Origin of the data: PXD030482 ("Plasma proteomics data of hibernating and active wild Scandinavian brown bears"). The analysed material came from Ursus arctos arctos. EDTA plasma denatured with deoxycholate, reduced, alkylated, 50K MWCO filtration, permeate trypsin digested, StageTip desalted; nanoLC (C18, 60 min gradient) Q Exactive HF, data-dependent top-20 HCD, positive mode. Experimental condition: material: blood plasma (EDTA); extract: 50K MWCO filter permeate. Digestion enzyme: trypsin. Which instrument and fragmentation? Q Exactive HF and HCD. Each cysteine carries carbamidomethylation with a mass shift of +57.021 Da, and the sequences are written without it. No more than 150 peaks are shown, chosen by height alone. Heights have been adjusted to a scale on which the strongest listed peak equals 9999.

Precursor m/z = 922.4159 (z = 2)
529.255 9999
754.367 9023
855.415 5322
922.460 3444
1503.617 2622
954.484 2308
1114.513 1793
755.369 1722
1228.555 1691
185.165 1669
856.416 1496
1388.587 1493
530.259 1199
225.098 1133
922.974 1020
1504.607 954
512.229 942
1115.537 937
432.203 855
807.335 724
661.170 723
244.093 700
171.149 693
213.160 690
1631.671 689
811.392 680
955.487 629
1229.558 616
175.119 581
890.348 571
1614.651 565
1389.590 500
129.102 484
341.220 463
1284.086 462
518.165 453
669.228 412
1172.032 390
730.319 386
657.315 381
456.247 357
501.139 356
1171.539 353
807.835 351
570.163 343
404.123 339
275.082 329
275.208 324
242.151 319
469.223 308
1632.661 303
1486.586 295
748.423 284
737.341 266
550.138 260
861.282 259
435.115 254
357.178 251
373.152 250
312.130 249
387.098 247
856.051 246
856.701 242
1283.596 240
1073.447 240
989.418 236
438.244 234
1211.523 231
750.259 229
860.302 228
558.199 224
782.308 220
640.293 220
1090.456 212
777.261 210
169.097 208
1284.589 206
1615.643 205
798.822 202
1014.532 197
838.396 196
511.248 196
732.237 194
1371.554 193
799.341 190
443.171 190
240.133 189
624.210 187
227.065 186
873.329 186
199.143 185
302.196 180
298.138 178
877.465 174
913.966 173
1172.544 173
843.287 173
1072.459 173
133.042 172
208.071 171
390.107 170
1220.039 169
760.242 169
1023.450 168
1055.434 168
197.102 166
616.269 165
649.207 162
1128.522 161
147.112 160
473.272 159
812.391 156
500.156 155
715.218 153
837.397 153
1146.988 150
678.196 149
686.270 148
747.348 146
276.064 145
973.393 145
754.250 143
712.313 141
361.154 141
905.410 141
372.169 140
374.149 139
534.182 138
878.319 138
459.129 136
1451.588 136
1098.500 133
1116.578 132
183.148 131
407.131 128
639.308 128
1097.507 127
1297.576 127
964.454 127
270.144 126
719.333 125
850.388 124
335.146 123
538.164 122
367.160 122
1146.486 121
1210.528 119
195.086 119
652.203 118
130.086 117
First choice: VIQDCNCVTPQPPCR
Confidence in the match: 99%
Precursor mass error: -0.1 ppm | Bonds covered: 13 of 14 | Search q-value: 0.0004 | Measured neutral mass: 1842.817 Da | Stretches of unproven order: V1-I2
Interpreted peaks:
| m/z | ion |
|---|---|
| 529.255 | y4 |
| 754.367 | y6 |
| 855.415 | y7 |
| 1503.617 | y12 |
| 954.484 | y8 |
| 1114.513 | y9 |
| 755.369 | y6 isotope |
| 1228.555 | y10 |
| 185.165 | a2 |
| 856.416 | y7 isotope |
| 1388.587 | y11 |
| 530.259 | y4 isotope |
| 512.229 | y4-NH3 |
| 432.203 | y3 |
| 807.335 | y13-H2O 2+ |
| 244.093 | internal QD |
| 213.160 | b2 |
| 1631.671 | y13 |
| 955.487 | y8 isotope |
| 1229.558 | y10 isotope |
| 175.119 | y1 |
| 890.348 | b7 |
| 1614.651 | y13-NH3 |
| 1389.590 | y11 isotope |
| 341.220 | b3 |
| 518.165 | internal QDCN |
| 730.319 | b6 |
| 657.315 | y5 |
| 456.247 | b4 |
| 807.835 | y13-H2O 2+ isotope |
| 404.123 | internal QDC |
| 275.082 | internal CN |
| 242.151 | internal IQ |
| 1632.661 | y13 isotope |
| 1486.586 | y12-NH3 |
| 737.341 | y6-NH3 |
| 550.138 | internal DCNC |
| 435.115 | internal CNC |
| 357.178 | internal IQD |
| 1073.447 | b9-NH3 |
| 989.418 | b8 |
| 1211.523 | y10-NH3 |
| 640.293 | y5-NH3 |
| 1615.643 | y13-NH3 isotope |
| 511.248 | y4-H2O |
| 1371.554 | y11-NH3 |
| 873.329 | b7-NH3 |
| 1072.459 | b9-H2O |
| 133.042 | imm C(cam) |
| 390.107 | internal DCN |
| 837.397 | y7-H2O |
| 276.064 | internal DC |
| 712.313 | b6-H2O |
| 361.154 | internal CVT |
| 374.149 | internal NCV |
| 534.182 | internal CNCV |
| 1297.576 | b11-H2O |
| 335.146 | y2 |